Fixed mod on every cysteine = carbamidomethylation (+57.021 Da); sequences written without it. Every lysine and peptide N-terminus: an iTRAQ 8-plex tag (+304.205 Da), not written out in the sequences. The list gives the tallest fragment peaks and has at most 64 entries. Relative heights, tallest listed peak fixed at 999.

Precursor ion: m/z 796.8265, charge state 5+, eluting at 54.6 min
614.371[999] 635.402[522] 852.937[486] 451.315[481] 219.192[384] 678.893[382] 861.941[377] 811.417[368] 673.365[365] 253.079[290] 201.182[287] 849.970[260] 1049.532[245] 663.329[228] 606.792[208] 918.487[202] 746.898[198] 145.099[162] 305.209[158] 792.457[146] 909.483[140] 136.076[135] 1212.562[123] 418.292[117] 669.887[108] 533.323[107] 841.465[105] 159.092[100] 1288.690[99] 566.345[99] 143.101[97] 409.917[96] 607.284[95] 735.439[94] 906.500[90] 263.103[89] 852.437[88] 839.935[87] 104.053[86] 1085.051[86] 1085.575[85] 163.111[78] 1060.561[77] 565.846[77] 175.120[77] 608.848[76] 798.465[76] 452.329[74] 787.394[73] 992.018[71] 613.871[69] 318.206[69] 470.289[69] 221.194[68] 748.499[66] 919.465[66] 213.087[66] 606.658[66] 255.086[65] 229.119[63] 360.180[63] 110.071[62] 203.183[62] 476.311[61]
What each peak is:
451.315: y1 +K
566.345: y2 +D
565.846: y7^2+
614.371: y8^2+ +P
409.917: y8^3+
678.893: y9^2+ +E
735.439: y10^2+ +I
792.457: y11^2+ +N
849.970: y12^2+ +D
470.289: b3^2+ +KSD
608.848: b5^2+ +NY
673.365: b6^2+ +E
746.898: b7^2+ +F
811.417: b8^2+ +E
861.941: b9^2+ +T
918.487: b10^2+ +L
992.018: b11^2+ +F
1049.532: b12^2+ +D
1085.051: b13^2+ +A
669.887: y9-18^2+
841.465: y12-17^2+
852.937: b9-18^2+
909.483: b10-18^2+
229.119: internal LD
263.103: internal FD
136.076: Y immonium
Likeliest peptide: KSDNYEFETLFDALDNIEPPTRPLDK
Confidence in the match: very strong
Alternatives: -
Modifications: only the fixed ones
Share of listed intensity explained: 56%
Bonds covered: 18 of 25
Observed mass: 3979.096 Da

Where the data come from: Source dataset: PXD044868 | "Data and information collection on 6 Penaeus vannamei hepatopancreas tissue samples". Biological source: Penaeus vannamei. Experimental condition: material: hepatopancreas; treatment: white spot syndrome virus infection; time: 12 h post infection. Digest: trypsin. The measurements were made on Q Exactive HF.